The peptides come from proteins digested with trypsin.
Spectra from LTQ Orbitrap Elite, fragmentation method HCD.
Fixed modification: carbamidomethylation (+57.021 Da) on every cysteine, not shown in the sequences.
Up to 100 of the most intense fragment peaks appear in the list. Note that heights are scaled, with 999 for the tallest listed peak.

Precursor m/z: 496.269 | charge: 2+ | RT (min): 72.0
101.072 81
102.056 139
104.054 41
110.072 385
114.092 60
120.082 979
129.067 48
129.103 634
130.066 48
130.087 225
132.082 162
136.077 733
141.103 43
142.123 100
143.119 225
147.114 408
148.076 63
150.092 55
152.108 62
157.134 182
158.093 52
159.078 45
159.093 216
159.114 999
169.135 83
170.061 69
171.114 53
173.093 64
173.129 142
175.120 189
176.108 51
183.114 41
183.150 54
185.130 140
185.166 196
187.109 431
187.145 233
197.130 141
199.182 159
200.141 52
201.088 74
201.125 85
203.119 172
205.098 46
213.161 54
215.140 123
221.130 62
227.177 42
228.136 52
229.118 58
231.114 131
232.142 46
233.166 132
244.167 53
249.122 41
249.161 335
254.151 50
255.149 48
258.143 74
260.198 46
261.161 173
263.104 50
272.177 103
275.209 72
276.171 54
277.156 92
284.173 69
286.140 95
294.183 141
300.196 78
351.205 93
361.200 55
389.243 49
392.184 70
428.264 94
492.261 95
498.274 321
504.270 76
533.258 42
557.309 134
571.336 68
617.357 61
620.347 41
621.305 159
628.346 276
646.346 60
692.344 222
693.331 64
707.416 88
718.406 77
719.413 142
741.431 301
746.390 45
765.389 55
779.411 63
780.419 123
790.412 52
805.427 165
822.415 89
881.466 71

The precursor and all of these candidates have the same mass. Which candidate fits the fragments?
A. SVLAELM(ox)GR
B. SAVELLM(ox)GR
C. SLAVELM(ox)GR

A

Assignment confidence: 99%
What each peak is: [(102.056, "E immonium"), (104.054, "M immonium"), (158.093, "y1-NH3+"), (159.114, "a2+"), (175.120, "y1+"), (187.109, "b2+"), (232.142, "y2+"), (300.196, "b3+"), (428.264, "y4-CH4SO+"), (492.261, "y4+"), (557.309, "y5-CH4SO+"), (621.305, "y5+"), (628.346, "y6-CH4SO+"), (692.344, "y6+"), (741.431, "y7-CH4SO+"), (805.427, "y7+")]